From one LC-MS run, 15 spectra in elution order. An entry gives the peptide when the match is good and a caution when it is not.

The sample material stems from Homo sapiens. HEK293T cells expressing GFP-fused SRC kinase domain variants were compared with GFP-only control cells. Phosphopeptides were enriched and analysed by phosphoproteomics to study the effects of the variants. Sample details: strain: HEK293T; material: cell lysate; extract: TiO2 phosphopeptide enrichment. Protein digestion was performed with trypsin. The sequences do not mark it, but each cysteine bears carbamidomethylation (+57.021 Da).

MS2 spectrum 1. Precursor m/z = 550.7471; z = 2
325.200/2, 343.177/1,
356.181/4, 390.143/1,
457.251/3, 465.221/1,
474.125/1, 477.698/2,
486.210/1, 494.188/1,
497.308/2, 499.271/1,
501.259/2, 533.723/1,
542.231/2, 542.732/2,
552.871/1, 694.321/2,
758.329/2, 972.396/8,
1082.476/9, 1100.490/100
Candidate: RGERPDY(ph)K - 90%
Monoisotopic mass: 1099.4812 Da; Explained intensity: 76%; Bond coverage: 4 of 7
Peak assignments: y2 +Y(ph)K = 390.143, y5 +RPD = 758.329, b3 +RGE = 343.177, b4 +R = 499.271, b6^2+ +PD = 356.181, b7^2+ +Y(ph) = 477.698, b6-NH3 = 694.321, p-NH3^2+ = 542.231, p = 1100.490

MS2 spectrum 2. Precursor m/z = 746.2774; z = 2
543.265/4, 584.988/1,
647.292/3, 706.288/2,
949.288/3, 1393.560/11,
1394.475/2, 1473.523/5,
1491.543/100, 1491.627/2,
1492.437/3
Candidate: RDRDGY(ph)SY(ph)GSR - 25% or RDRDGY(ph)S(ph)YGSR - 10% or RDRDGYS(ph)Y(ph)GSR - 10% or RDRDGYSY(ph)GS(ph)R - 10%
The site of the modification is ambiguous.
Peak assignments for the leading candidate: y7 = 949.288, b4 = 543.265, p = 1491.543

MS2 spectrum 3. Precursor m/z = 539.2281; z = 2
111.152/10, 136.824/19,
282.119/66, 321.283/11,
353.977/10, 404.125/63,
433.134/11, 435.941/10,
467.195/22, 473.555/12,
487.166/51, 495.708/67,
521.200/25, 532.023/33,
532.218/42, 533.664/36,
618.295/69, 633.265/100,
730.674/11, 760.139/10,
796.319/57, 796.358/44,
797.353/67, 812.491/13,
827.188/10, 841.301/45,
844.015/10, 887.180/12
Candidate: SGHYTAY(ph)AK - 99%
Monoisotopic mass: 1076.4328 Da; Explained intensity: 38%; Bond coverage: 5 of 8
Peak assignments: y4 = 532.218, y5 +T = 633.265, y6 +Y = 796.319, y7^2+ +H = 467.195, y8^2+ +G = 495.708, b3 +SGH = 282.119

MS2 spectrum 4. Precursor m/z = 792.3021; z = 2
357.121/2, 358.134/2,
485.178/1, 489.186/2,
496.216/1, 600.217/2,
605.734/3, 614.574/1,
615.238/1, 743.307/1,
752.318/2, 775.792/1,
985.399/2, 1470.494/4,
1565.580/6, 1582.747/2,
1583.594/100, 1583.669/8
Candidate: LY(ph)QDTHQEY(ph)AR - 90%
Monoisotopic mass: 1582.5855 Da; Explained intensity: 82%; Bond coverage: 5 of 10
Peak assignments: y3 +Y(ph)AR = 489.186, y10 = 1470.494, b2 +LY(ph) = 357.121, b3 +Q = 485.178, b4 +D = 600.217, y9-NH3^2+ = 605.734, p-H3PO4^2+ = 743.307, p = 1583.594

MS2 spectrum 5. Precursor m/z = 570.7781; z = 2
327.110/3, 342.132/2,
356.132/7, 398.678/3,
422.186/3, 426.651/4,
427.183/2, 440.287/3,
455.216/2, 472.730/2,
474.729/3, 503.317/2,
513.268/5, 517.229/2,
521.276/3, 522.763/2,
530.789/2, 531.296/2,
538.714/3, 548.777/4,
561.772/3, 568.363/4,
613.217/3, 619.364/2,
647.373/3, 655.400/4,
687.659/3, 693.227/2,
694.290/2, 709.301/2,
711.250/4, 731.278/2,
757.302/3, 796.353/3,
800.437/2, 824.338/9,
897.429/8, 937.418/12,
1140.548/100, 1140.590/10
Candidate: DKY(ph)SHLIGK - 99%
Monoisotopic mass: 1139.5376 Da; Explained intensity: 63%; Bond coverage: 5 of 8
Peak assignments: y7 = 897.429, y8^2+ +K = 513.268, b5 = 711.250, b5^2+ = 356.132, b6 +L = 824.338, b7 +I = 937.418, b5-H2O = 693.227, p-H2O^2+ = 561.772, p = 1140.548

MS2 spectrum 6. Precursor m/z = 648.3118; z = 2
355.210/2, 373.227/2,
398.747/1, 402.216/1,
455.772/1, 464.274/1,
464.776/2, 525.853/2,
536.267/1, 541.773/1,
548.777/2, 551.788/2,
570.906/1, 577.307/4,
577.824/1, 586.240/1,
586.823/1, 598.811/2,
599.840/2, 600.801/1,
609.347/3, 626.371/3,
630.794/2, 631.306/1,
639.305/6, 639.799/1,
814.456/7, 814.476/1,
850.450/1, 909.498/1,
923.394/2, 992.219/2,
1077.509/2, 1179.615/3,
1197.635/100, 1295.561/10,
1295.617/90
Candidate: SNS(ph)LSTPRPTR - 75% or S(ph)NSLSTPRPTR - 15%
The site of the modification is ambiguous.
Peak assignments for the leading candidate: y5 = 626.371, y7 +ST = 814.456, y8^2+ +L = 464.274, b8 = 923.394, y3-H2O = 355.210, y5-NH3 = 609.347, y9-NH3 = 1077.509, p-H2O^2+ = 639.305, p-NH3^2+ = 639.799, p = 1295.617

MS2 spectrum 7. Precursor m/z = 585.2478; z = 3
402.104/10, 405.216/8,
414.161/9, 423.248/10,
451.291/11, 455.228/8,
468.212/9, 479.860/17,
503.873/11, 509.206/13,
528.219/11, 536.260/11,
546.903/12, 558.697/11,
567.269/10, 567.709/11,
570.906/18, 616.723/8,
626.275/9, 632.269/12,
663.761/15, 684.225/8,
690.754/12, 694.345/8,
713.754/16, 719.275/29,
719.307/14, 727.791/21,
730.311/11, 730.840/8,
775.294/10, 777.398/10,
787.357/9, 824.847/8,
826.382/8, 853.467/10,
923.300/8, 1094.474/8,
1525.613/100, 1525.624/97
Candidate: DLAQY(ph)DAAHHEEFK - 90%
Monoisotopic mass: 1752.7145 Da; Explained intensity: 33%; Bond coverage: 5 of 13
Peak assignments: y6 = 826.382, y10^2+ = 663.761, y11^2+ +Q = 727.791, y12 +A = 1525.613, y12^3+ = 509.206, y13^3+ +L = 546.903, y3-H2O = 405.216, y11-NH3^2+ = 719.275

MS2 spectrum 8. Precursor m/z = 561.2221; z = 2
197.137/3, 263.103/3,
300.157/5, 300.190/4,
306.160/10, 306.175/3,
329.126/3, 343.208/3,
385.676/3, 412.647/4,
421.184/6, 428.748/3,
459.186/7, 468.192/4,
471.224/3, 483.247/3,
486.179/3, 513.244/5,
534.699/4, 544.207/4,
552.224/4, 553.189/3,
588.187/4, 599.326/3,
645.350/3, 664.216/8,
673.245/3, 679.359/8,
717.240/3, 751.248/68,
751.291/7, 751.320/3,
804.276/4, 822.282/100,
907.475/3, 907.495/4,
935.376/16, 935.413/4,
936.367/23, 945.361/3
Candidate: GELASY(ph)DMR - 99%
Monoisotopic mass: 1120.4260 Da; Explained intensity: 65%; Bond coverage: 6 of 8
Peak assignments: y2 +MR = 306.160, y3 +D = 421.184, y4 +Y(ph) = 664.216, y5 +S = 751.248, y6 +A = 822.282, y7 +L = 935.376, y7^2+ = 468.192, b3 +GEL = 300.157, y6-H2O = 804.276, y7-H2O^2+ = 459.186, p-H2O^2+ = 552.224

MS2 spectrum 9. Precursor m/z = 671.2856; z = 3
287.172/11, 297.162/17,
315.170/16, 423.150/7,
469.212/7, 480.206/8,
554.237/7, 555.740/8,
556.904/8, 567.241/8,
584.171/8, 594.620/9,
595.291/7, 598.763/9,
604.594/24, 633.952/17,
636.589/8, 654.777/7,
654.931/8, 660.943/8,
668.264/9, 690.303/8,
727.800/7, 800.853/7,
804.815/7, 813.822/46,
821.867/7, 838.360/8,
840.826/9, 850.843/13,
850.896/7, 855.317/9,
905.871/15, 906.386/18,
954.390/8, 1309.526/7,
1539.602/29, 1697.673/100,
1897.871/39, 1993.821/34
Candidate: NSIASCADEQPHIGNY(ph)R - 90%
Monoisotopic mass: 2010.8255 Da; Explained intensity: 42%; Bond coverage: 6 of 16
Peak assignments: y10^2+ = 654.777, y11^2+ +A = 690.303, y12 +C = 1539.602, y13^2+ +S = 813.822, y14 +A = 1697.673, y15^2+ +I = 905.871, b3 +NSI = 315.170, y13-H2O^2+ = 804.815, y14-NH3^2+ = 840.826, a3 = 287.172

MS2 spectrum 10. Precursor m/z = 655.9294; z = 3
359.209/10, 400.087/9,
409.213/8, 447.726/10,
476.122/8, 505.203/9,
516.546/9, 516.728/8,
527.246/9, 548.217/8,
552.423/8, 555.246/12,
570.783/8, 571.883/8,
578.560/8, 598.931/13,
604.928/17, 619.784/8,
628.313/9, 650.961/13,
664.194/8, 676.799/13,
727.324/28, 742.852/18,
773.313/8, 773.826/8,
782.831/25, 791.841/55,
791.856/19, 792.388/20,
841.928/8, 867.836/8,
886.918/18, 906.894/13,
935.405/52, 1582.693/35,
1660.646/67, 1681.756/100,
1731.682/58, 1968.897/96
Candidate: AYADSYY(ph)YEDGGMKPR - 25% or AYADSYYY(ph)EDGGMKPR - 20% or AYADSY(ph)YYEDGGMKPR - 15% or FTQREGDRESWSS(ph)GED - 10%
Peak assignments for the leading candidate: y12^2+ = 773.313, y13 +D = 1660.646, y14 +A = 1731.682, y6-NH3 = 628.313

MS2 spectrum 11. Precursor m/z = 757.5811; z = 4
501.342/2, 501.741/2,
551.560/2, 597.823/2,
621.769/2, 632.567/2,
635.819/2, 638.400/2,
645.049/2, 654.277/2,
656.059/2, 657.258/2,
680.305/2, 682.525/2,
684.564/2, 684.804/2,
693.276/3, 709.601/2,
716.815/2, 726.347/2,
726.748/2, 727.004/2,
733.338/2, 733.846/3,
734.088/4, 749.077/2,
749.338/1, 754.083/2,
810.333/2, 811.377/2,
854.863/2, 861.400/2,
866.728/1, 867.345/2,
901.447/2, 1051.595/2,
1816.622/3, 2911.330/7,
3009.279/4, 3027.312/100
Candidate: YEHANDDKS(ph)SLKS(ph)DPEGENIHAGLLK - 25% or YEHANDDKSS(ph)LKS(ph)DPEGENIHAGLLK - 25%
The site of the modification is ambiguous.
Peak assignments for the leading candidate: y5 = 501.342, y6 +H = 638.400, y10 = 1051.595, y23^3+ = 866.728, y25^4+ +EH = 716.815, b11-H3PO4^2+ = 621.769, p = 3027.312

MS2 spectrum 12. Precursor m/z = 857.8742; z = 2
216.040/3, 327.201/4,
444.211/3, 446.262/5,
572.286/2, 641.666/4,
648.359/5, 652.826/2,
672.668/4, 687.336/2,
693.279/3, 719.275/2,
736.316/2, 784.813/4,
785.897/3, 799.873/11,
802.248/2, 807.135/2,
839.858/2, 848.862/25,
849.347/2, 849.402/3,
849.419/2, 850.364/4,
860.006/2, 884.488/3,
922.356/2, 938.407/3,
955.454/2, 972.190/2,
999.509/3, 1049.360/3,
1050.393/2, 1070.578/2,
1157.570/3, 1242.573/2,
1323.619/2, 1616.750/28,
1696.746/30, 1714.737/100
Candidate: ENS(ph)FSADHVTTAVEK - 99%
Monoisotopic mass: 1713.7247 Da; Explained intensity: 55%; Bond coverage: 8 of 14
Peak assignments: y4 = 446.262, y6 +TT = 648.359, y8 +HV = 884.488, y9 +D = 999.509, y11 +SA = 1157.570, y12^2+ +F = 652.826, y13^2+ +S(ph) = 736.316, b14^2+ = 784.813, y13-H3PO4^2+ = 687.336, b9-H2O = 1049.360, p-H2O^2+ = 848.862, p-NH3^2+ = 849.347, p = 1714.737

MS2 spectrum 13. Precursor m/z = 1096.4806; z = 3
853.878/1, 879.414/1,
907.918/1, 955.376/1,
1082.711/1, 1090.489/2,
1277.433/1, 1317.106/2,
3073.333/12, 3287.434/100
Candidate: VDPTY(ph)GLESSCIAGTGPDEPEKLEGAEEEK - 55%
Peak assignments: y16^2+ = 879.414, y17^2+ +G = 907.918, y28 = 3073.333, b8 = 955.376, p-H2O^3+ = 1090.489, p = 3287.434

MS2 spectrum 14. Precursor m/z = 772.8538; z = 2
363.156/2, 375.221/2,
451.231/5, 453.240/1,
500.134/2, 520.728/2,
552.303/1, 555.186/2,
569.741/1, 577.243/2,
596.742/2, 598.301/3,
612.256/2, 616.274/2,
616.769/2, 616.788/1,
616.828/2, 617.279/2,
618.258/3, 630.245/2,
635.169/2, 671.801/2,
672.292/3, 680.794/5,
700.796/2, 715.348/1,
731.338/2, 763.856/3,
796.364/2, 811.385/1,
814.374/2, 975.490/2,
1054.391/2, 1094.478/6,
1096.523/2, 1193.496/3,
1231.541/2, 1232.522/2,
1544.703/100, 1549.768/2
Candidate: ALEHFTDLY(ph)DIK - 99%
Monoisotopic mass: 1543.6960 Da; Explained intensity: 74%; Bond coverage: 7 of 11
Peak assignments: y3 +DIK = 375.221, y4 +Y(ph) = 618.258, y5 +L = 731.338, y8 +FTD = 1094.478, y9 +H = 1231.541, y9^2+ = 616.274, y10^2+ +E = 680.794, b4 = 451.231, b5 +F = 598.301, b7 +TD = 814.374, b7-H2O = 796.364, p-H2O^2+ = 763.856, p = 1544.703

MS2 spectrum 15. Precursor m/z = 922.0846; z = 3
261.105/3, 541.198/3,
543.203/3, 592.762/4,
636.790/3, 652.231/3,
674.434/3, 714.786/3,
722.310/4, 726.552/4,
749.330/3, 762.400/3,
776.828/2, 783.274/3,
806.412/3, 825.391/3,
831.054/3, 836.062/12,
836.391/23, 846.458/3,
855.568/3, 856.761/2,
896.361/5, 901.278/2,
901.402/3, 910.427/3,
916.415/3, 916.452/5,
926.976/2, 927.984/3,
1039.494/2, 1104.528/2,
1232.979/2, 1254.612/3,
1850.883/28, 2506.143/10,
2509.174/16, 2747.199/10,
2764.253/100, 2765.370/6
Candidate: EEPDSENIPQELLSNLGHPES(ph)PPR - 55% or EEPDSENIPQELLS(ph)NLGHPESPPR - 5%
The site of the modification is ambiguous.
Peak assignments for the leading candidate: y16 = 1850.883, y18^2+ +NI = 1039.494, y22 = 2506.143, y22^3+ = 836.062, b7-H2O = 783.274, b8-H2O = 896.361, p-NH3^3+ = 916.415, p = 2764.253, y22^3+ M+1 = 836.391